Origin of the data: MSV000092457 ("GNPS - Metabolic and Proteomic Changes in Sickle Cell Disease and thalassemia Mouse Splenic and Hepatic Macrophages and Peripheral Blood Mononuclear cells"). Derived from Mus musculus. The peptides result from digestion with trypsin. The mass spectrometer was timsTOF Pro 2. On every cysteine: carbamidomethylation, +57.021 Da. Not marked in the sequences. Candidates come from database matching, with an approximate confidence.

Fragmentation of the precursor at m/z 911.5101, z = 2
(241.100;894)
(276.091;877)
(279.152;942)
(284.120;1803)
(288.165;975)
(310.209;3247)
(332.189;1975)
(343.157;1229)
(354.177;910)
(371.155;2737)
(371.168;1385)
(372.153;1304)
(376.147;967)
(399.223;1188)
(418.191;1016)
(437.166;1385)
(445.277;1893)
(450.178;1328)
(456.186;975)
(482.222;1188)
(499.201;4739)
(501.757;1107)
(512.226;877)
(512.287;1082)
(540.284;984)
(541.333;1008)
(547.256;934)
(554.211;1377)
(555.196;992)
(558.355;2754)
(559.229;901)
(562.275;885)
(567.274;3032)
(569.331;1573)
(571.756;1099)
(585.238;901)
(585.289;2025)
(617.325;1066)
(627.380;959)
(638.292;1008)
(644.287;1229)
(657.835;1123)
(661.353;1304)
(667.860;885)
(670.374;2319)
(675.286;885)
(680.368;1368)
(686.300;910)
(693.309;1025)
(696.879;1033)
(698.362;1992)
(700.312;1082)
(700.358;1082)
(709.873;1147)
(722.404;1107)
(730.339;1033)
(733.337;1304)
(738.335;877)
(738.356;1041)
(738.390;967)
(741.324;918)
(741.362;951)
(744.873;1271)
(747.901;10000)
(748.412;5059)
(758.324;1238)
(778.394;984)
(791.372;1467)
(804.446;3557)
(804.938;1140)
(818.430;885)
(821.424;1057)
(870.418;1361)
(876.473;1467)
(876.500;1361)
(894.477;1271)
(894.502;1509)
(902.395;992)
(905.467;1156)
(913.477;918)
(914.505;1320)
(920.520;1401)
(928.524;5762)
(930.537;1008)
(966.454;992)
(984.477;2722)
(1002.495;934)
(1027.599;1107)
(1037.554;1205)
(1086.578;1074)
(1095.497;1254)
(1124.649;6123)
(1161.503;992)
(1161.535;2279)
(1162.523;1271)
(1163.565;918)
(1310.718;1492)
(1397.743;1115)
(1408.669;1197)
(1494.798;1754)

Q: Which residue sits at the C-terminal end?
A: Residue: lysine (K).

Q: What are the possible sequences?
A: LTLPSGEPVPCLLLANK, probability 0.99

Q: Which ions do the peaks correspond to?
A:
* 747.901 = y14²⁺
* 1124.649 = y10
* 928.524 = y8
* 804.446 = y15²⁺
* 310.209 = b3-H2O
* 567.274 = int(PSGEPV)
* 558.355 = y5
* 371.155 = int(PSGE)
* 670.374 = a7
* 698.362 = b7
* 332.189 = y3
* 445.277 = y4
* 1494.798 = y14
* 569.331 = b6
* 894.502 = b9
* 1310.718 = y12
* 876.473 = b9-H2O
* 680.368 = b7-H2O
* 399.223 = int(TLPS)
* 1397.743 = y13
* 1027.599 = y9
* 541.333 = y5-NH3